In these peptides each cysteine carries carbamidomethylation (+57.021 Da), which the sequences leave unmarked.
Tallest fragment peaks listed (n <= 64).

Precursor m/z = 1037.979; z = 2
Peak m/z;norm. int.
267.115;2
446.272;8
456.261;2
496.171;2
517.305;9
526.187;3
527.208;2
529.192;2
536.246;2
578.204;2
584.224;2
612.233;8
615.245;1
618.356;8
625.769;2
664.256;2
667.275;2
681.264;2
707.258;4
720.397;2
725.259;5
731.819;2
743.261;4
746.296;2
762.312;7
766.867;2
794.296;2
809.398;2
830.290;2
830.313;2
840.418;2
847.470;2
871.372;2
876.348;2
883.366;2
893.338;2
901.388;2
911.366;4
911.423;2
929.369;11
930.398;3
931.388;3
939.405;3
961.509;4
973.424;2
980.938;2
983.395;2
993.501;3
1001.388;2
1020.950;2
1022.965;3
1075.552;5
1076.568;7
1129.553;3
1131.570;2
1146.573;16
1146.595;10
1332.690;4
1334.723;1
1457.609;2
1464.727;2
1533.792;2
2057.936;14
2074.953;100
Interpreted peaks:
* 446.272 = y4
* 517.305 = y5 +A
* 618.356 = y6 +T
* 847.470 = y8 +QT
* 961.509 = y9 +N
* 1075.552 = y10 +N
* 1146.595 = y11 +A
* 1332.690 = y13 +SV
* 840.418 = y16++ +ESM
* 612.233 = b5
* 743.261 = b6 +M
* 830.313 = b7 +S
* 929.369 = b8 +V
* 1457.609 = b13
* 1129.553 = y11-NH3
* 766.867 = y15-H2O++
* 725.259 = b6-H2O
* 911.366 = b8-H2O
* 267.115 = a2
* 901.388 = a8
* 2074.953 = prec
Ranking:
1. MYTESMSVANNQTTATLGR - confident
Modified residues: none; Molecular formula: C84H139N25O32S2; Share of listed intensity explained: 61%; Bond coverage: 11 of 18; From protein: TonB-linked outer membrane protein, SusC/RagA family (SAMN05444388_1266, A0A1M5W982); Protein positions: 901-919; Observed mass: 2073.943 Da; Order not fixed by the main ion series: M1-T3, E4-S5, Q12-T13, T16-R19

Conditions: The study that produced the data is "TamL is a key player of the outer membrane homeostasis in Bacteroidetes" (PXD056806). Taxon: Flavobacterium johnsoniae. Digestion: trypsin. Instrument for these spectra: timsTOF Pro.